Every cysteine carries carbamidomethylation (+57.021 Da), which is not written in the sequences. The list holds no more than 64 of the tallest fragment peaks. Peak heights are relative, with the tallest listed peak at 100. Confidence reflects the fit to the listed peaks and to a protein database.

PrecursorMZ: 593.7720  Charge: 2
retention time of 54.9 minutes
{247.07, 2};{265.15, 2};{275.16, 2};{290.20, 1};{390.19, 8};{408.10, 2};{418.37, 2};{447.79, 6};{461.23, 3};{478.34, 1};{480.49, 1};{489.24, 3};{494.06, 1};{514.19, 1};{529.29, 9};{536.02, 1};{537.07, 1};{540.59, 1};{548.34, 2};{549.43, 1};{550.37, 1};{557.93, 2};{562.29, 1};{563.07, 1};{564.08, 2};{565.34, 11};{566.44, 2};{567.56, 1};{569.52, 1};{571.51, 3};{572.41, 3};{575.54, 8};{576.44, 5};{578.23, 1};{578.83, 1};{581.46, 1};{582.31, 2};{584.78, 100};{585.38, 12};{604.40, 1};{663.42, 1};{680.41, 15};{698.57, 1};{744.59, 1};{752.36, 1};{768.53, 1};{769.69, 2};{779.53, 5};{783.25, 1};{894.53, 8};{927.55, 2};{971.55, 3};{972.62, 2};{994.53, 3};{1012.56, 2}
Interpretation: EYDVDFKDR
Reliability: 99%
Close rivals: none
PTMs: none
Explained intensity: 68%
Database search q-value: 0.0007
Neutral mass: 1185.529 Da
Order not shown by the fragments: F6-D8
Fragment matches: b3-H2O 390.19; b3 408.10; y7(2+) 447.79; b4-H2O 489.24; y8(2+) 529.29; y4-NH3 548.34; y4 565.34; y4 isotope 566.44; prec-H2O(2+) 584.78; y5 680.41; y6 779.53; y7 894.53; b8-H2O 994.53; b8 1012.56

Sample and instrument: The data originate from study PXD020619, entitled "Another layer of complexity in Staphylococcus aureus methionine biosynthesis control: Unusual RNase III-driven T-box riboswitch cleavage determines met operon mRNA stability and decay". This one is from Staphylococcus aureus subsp. aureus str. Newman. The proteins had been digested by trypsin. Which fragmentation method? CID. Fragment m/z values are accurate only to about 0.5.